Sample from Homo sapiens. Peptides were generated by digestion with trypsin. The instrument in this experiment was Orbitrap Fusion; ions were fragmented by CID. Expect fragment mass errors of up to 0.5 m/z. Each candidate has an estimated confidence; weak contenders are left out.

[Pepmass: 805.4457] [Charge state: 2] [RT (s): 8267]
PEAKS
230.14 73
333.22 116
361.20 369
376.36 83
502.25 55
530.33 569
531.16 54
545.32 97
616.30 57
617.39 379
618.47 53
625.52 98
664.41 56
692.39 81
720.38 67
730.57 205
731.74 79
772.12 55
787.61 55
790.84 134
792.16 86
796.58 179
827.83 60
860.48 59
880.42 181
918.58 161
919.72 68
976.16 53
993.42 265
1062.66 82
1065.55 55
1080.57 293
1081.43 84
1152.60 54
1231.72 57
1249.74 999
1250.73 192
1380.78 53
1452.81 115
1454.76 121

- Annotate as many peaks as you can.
  - 376.36: y1 +K(+229.16)
- 530.33: y3 +PG
- 617.39: y4 +S
- 730.57: y5 +L
- 918.58: y7 +GM
- 1065.55: y8 +F
- 1152.60: y9 +S
- 1249.74: y10 +P
- 625.52: y10(2+)
- 361.20: b1 +(+229.16)-M
- 545.32: b3 +PS
- 692.39: b4 +F
- 880.42: b6 +GM
- 993.42: b7 +L
- 1080.57: b8 +S
- 1231.72: y10-H2O
- 616.30: y10-H2O(2+)
- 1062.66: b8-H2O
- 333.22: a1
- 664.41: a4
- 796.58: p-H2O(2+)
- 531.16: y3 13C
- 618.47: y4 13C
- 731.74: y5 13C
- 919.72: y7 13C
- 1081.43: b8 13C
- 1250.73: y10 13C

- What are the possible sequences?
  (+229.16)-MPSFGMLSPGK(+229.16)
Probability: 0.99

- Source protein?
  Protein AHNAK2 (AHNAK2, Q8IVF2), residues 4470 to 4480.

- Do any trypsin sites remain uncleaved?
  None were missed.

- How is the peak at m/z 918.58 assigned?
  The ion at m/z 918.58 is y7, corresponding to the last 7 residues (GMLSPGK), charge 1+.

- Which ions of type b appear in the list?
  b1, b3, b4, b6, b7 and b8.